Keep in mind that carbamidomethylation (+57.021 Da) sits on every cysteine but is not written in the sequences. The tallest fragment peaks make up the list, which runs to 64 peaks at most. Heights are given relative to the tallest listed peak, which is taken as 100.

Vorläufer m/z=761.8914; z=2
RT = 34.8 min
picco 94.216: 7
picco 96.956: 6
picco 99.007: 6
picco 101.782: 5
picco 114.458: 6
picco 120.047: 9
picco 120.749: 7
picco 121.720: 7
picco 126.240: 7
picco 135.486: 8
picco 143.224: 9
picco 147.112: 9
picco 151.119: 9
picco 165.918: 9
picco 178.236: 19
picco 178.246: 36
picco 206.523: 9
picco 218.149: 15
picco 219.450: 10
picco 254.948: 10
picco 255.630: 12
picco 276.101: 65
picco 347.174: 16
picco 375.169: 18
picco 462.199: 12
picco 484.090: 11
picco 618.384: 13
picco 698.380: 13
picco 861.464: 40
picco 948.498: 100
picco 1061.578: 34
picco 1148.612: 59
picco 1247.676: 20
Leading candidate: AGM[+15.9949]VSISGGESSLIAK
Match probability: 99%
Modifications: oxidation on M3 | Theoretical neutral mass: 1521.7709 Da | Mass error: -1.7 ppm | Matched intensity: 65% | Backbone bonds with an ion: 8 of 15 | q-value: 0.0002 | Precursor neutral mass: 1521.768 Da
Fragment ions:
picco 94.216: 7 (?)
picco 96.956: 6 (?)
picco 99.007: 6 (?)
picco 101.782: 5 (?)
picco 114.458: 6 (?)
picco 120.047: 9 (?)
picco 120.749: 7 (?)
picco 121.720: 7 (?)
picco 126.240: 7 (?)
picco 135.486: 8 (?)
picco 143.224: 9 (?)
picco 147.112: 9 (y1)
picco 151.119: 9 (?)
picco 165.918: 9 (?)
picco 178.236: 19 (?)
picco 178.246: 36 (?)
picco 206.523: 9 (?)
picco 218.149: 15 (y2)
picco 219.450: 10 (?)
picco 254.948: 10 (?)
picco 255.630: 12 (?)
picco 276.101: 65 (b3)
picco 347.174: 16 (a4)
picco 375.169: 18 (b4)
picco 462.199: 12 (b5)
picco 484.090: 11 (?)
picco 618.384: 13 (y6)
picco 698.380: 13 (?)
picco 861.464: 40 (y9)
picco 948.498: 100 (y10)
picco 1061.578: 34 (y11)
picco 1148.612: 59 (y12)
picco 1247.676: 20 (y13)

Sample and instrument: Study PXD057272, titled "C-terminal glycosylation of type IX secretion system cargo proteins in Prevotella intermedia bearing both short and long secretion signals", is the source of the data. The material is from Prevotella intermedia ATCC 25611 = DSM 20706. Experimental condition: strain: ATCC 25611; medium: brain-heart infusion and tryptic soy broth with hemin, vitamin K and cysteine; time: 24 h growth. The protein sample was treated with trypsin for digestion. Instrument and fragmentation method: Orbitrap Fusion Lumos, HCD.